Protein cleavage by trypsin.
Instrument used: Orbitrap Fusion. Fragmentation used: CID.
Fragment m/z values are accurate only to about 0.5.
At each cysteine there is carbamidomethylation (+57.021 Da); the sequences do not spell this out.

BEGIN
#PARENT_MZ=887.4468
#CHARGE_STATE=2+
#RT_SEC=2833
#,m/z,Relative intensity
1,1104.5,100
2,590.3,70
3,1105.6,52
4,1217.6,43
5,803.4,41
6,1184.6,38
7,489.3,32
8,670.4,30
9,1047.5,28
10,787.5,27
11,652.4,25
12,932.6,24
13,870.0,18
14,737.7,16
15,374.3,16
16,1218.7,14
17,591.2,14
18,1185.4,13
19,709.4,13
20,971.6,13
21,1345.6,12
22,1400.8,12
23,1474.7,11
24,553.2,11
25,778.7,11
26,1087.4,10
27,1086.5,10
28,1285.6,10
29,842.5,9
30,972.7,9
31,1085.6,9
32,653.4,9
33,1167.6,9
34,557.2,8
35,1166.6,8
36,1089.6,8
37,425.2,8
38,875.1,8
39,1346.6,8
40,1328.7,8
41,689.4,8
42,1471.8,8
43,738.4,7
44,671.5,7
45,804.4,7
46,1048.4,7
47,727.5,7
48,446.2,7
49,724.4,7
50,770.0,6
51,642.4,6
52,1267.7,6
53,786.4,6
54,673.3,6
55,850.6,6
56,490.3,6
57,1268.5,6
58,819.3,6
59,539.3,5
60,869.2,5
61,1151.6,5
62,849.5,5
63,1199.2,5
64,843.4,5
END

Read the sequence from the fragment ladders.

Precursor at m/z 887.4468 and 2+, hence neutral mass 1772.879 Da.

y-ion ladder, read starting at the C-terminus, from H2O plus a proton (19.018):
y ion 374.3: +355.3 = a stretch that the mass alone does not identify
y ion 489.3: +115.0 = D
y ion 590.3: +101.0 = T
y ion 689.4: +99.1 = V
y ion 803.4: +114.0 = N
y ion 932.6: +129.2 = E
y ion 1047.5: +114.9 = D
y ion 1104.5: +57.0 = G
y ion 1217.6: +113.1 = L/I
y ion 1345.6: +128.0 = K/Q
y ion 1474.7: +129.1 = E
Whole peptide (MH+) minus the last y ion: 299.2 = a gap consistent with L/I + W

b ladder from the N-terminus, baseline proton = 1.007:
b ion 557.2: +556.2 = a stretch that the mass alone does not identify
b ion 670.4: +113.2 = L/I
b ion 727.5: +57.1 = G
b ion 842.5: +115.0 = D
b ion 971.6: +129.1 = E
b ion 1085.6: +114.0 = N
b ion 1184.6: +99.0 = V
b ion 1285.6: +101.0 = T
b ion 1400.8: +115.2 = D
b ion 1471.8: +71.0 = A
Between the last b ion and the whole peptide (MH+ - H2O): 284.1 = a gap consistent with F + H, or H + M(+15.99), or K/Q + R

That gives [gap 299.2]E(K/Q)LGDENVTDA[gap 284.1]; these steps do not settle the rest. I and L are not distinguished.

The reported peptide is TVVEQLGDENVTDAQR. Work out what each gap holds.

299.2 = TVV (calculated 299.185)
284.1 = QR (calculated 284.160)
Calculated mass 1772.854 Da; observed 1772.879 Da.

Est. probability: 99%
Annotated peaks: y3+ (374.3), y4+ (489.3), y4+ iso1 (490.3), b5-H2O+ (539.3), b5+ (557.2), y5+ (590.3), y5+ iso1 (591.2), a6+ (642.4), b6-H2O+ (652.4), b6+ (670.4), b6+ iso1 (671.5), y12++ (673.3), y6+ (689.4), b7-H2O+ (709.4), b7+ (727.5), y7-NH3+ (786.4), y14++ (787.5), y7+ (803.4), y7+ iso1 (804.4), b8+ (842.5), b8+ iso1 (843.4), y8+ (932.6), b9+ (971.6), b9+ iso1 (972.7), y9+ (1047.5), y9+ iso1 (1048.4), b10+ (1085.6), y10-H2O+ (1086.5), y10+ (1104.5), y10+ iso1 (1105.6), b11-H2O+ (1166.6), b11-NH3+ (1167.6), b11+ (1184.6), b11+ iso1 (1185.4), y11+ (1217.6), y11+ iso1 (1218.7), b12-H2O+ (1267.7), b12+ (1285.6), y12-NH3+ (1328.7), y12+ (1345.6), y12+ iso1 (1346.6), b13+ (1400.8), b14+ (1471.8), y13+ (1474.7)